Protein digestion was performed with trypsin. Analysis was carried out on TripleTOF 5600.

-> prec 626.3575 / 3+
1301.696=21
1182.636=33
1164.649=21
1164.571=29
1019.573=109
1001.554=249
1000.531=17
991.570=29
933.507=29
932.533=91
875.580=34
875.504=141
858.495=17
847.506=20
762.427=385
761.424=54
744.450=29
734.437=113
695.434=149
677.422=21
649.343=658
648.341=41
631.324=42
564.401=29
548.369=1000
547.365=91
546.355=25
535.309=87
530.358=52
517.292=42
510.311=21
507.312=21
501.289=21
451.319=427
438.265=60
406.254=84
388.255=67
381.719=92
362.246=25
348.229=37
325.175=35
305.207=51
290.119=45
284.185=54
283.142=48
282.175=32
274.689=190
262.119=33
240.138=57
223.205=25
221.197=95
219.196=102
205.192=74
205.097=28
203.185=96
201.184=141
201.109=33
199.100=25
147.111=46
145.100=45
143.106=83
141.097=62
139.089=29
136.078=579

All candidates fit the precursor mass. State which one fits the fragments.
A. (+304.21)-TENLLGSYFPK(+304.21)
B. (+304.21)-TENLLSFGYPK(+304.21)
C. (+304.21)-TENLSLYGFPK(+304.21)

Final answer: A, (+304.21)-TENLLGSYFPK(+304.21). b and y ions matched to peaks: 14 for A, 8 for B and 10 for C.

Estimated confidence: 99%
Fragment assignments:
m/z 451.319: y1+ +K(+304.21)
m/z 548.369: y2+ +P
m/z 274.689: y2++
m/z 695.434: y3+ +F
m/z 348.229: y3++
m/z 858.495: y4+ +Y
m/z 406.254: b1+ +(+304.21)-T
m/z 535.309: b2+ +E
m/z 649.343: b3+ +N
m/z 762.427: b4+ +L
m/z 875.504: b5+ +L
m/z 932.533: b6+ +G
m/z 1019.573: b7+ +S
m/z 1182.636: b8+ +Y
m/z 530.358: y2-H2O+
m/z 677.422: y3-H2O+
m/z 517.292: b2-H2O+
m/z 631.324: b3-H2O+
m/z 1001.554: b7-H2O+
m/z 507.312: a2+
m/z 734.437: a4+
m/z 991.570: a7+
m/z 136.078: imm. Y